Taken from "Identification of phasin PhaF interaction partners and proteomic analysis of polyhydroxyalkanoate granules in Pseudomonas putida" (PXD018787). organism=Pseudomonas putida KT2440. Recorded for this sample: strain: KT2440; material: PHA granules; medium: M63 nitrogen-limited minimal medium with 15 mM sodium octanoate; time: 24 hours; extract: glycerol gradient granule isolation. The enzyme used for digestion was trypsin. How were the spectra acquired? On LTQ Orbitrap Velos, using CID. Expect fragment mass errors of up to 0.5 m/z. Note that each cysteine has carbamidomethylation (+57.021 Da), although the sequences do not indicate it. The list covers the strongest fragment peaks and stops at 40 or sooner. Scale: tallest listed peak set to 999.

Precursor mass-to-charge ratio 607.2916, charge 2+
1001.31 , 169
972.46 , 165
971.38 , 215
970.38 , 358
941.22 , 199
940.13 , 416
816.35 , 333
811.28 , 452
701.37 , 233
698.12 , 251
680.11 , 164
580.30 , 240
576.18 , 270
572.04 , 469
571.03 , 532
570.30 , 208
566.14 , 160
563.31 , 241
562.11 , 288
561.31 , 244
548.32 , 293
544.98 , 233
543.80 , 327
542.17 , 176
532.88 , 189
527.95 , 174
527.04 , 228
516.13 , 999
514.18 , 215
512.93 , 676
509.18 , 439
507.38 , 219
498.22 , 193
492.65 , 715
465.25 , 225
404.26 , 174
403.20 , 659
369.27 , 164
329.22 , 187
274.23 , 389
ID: (pyro)-QATNDGQLEVR [0.99]
Modifications: cyclisation to pyroglutamate on the N-terminus | Calculated monoisotopic mass: 1212.5735 Da | Precursor mass error: -4.0 ppm | Matched intensity: 43% | Cleavages seen: 6 of 10 | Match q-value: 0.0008 | From protein: Uncharacterized protein (PP_1135, Q88NS0)
Assigned peaks:
516.13	y4
512.93	b5
403.20	y3
811.28	b8
940.13	b9
274.23	y2
816.35	y7
698.12	b7
701.37	y6
570.30	b6
941.22	b9+i
498.22	y4-18
404.26	y3+i
680.11	b7-18